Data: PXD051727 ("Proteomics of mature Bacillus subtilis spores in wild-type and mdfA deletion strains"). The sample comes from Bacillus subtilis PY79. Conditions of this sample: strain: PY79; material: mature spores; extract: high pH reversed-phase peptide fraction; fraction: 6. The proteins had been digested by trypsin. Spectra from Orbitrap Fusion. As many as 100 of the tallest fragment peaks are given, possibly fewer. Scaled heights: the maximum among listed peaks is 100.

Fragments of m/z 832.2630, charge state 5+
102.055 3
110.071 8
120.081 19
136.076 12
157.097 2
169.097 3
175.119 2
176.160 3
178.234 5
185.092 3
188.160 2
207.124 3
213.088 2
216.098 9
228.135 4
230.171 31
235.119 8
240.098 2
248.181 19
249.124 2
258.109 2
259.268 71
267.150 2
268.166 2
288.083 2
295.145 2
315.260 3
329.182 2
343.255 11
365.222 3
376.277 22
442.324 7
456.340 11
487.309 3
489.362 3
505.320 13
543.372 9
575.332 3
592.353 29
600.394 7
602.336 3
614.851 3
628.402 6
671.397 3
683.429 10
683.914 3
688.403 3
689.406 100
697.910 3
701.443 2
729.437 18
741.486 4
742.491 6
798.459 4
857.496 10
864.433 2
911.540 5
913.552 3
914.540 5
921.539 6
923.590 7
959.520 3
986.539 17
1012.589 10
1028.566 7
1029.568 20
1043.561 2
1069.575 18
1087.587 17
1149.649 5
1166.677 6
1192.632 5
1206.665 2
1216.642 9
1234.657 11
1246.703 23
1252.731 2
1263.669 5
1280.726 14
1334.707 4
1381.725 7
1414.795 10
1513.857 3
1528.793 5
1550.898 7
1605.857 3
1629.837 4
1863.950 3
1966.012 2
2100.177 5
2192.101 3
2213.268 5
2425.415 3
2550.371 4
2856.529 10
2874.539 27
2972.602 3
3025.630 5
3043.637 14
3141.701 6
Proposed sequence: [TMT6plex]-LISGEQETFFFTPHTIDK[TMT6plex]PLDPAVLNVPSEK[TMT6plex]
Confidence in the match: 99%
Modified residues: a TMT 6/10/11-plex tag on the N-terminus, a TMT 6/10/11-plex tag on K18 and a TMT 6/10/11-plex tag on K31
Molecular formula: C184[13C]12H305N40[15N]3O55
Error: +2.0 ppm
Bonds covered: 20 of 30
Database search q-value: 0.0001
Protein: Poly(glycerol-phosphate) alpha-glucosyltransferase (tagE, P13484)
Position in protein: 317-347
Organism: Bacillus subtilis
Precursor neutral mass: 4156.279 Da
Order not fixed by the main ion series: P13-H14, T15-K18, P19-P22, V24-V27
Interpreted peaks:
102.06: imm(E)
110.07: imm(H)
120.08: imm(F)
157.10: internal PS-CO
169.10: internal PA
185.09: internal PS
207.12: internal PH-CO
213.09: internal DP
228.14: internal LN
230.17: whole tag
235.12: internal PH
240.10: internal EQ-H2O
249.12: internal TF
258.11: internal EQ
267.15: internal FF-CO
268.17: internal PAV
295.15: internal FF
315.26: a1
343.26: b1
376.28: y1
456.34: b2
487.31: y2-H2O
505.32: y2
543.37: b3
592.35: y3
600.39: b4
671.40: y4-H2O
683.43: internal IDK[TMT6plex]P
689.41: y4
701.44: a5
729.44: b5
857.50: b6
921.54: internal PHTIDK[TMT6plex]
986.54: b7
1069.58: b8-H2O
1087.59: b8
1206.67: a9
1216.64: b9-H2O
1234.66: b9
1381.73: b10
1528.79: b11
1629.84: b12
1863.95: b14
2550.37: b18
2972.60: b22
3025.63: b23-H2O
3043.64: b23